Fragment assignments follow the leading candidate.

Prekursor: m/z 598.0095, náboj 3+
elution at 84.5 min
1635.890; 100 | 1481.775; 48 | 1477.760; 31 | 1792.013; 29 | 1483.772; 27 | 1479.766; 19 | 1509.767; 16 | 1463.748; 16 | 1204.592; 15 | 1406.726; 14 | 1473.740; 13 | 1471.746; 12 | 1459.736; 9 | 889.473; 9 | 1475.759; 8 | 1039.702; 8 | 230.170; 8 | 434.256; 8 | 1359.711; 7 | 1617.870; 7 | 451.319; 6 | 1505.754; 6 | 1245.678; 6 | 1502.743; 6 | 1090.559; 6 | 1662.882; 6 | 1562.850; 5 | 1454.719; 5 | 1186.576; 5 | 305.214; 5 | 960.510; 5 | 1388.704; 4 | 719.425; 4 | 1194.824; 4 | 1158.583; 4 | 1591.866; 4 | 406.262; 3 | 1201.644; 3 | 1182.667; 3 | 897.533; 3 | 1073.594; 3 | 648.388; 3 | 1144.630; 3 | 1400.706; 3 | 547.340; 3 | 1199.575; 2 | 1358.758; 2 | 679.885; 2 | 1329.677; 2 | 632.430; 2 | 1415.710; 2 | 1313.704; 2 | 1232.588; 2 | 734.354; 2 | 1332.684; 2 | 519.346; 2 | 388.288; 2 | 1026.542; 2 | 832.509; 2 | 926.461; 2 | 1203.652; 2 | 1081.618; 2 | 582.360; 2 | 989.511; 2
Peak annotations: nothing assigned
Call: unidentified
Neutral mass: 1791.007 Da

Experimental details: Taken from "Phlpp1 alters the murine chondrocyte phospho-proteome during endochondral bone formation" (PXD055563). The sample is from Mus musculus. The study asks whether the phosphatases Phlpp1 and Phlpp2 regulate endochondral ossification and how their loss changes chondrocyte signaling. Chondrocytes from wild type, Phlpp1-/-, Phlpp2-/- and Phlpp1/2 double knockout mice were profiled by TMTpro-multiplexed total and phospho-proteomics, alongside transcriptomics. Experimental condition: material: chondrocytes; extract: total protein (unenriched); fraction: 10. Proteolysis was carried out with trypsin. Measured on Orbitrap Fusion Lumos.